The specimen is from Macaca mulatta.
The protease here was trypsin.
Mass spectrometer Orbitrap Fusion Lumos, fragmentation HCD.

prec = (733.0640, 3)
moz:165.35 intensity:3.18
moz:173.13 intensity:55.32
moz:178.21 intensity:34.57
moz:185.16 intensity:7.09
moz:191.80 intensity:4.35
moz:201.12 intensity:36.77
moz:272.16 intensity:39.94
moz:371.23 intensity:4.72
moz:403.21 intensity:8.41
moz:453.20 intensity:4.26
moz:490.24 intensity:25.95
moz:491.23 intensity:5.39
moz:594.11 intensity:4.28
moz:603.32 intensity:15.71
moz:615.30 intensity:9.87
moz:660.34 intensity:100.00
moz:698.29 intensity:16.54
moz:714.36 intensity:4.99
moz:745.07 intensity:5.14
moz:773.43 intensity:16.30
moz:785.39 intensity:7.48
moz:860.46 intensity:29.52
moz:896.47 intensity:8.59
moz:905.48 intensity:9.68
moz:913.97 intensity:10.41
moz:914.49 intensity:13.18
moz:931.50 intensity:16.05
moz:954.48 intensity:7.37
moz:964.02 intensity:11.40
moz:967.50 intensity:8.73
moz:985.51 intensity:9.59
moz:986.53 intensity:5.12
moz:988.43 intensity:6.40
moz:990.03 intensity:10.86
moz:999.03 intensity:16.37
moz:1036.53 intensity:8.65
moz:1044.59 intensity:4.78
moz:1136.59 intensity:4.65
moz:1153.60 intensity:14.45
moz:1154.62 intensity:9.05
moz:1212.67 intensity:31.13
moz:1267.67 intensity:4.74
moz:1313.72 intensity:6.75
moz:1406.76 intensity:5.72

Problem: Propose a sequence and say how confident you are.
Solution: SLAVGTFAHTPALASLGLSNNR (0.99)

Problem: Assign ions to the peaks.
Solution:
mz,ion
173.13,a2
201.12,b2
272.16,b3
371.23,b4
403.21,y3
490.24,y4
603.32,y5
660.34,y6
773.43,y7
860.46,y8
913.97,y18 2+
931.50,y9
967.50,b10-H2O
985.51,b10
990.03,y20-H2O 2+
999.03,y20 2+
1044.59,y10
1153.60,b12
1212.67,y12
1313.72,y13
1406.76,b15-H2O

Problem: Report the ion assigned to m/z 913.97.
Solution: That's y18 2+ at m/z 913.97, in other words the last 18 residues (GTFAHTPALASLGLSNNR), charge 2+.

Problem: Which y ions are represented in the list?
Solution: y3, y4, y5, y6, y7, y8, y9, y10, y12, y13, y18 and y20.

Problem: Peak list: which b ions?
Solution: b2, b3, b4, b10 and b12.

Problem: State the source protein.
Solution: Insulin-like growth factor-binding protein complex acid labile subunit (EGK_12354, G7NQT2), residues 193 to 214 (other genes whose proteins hold it: 1).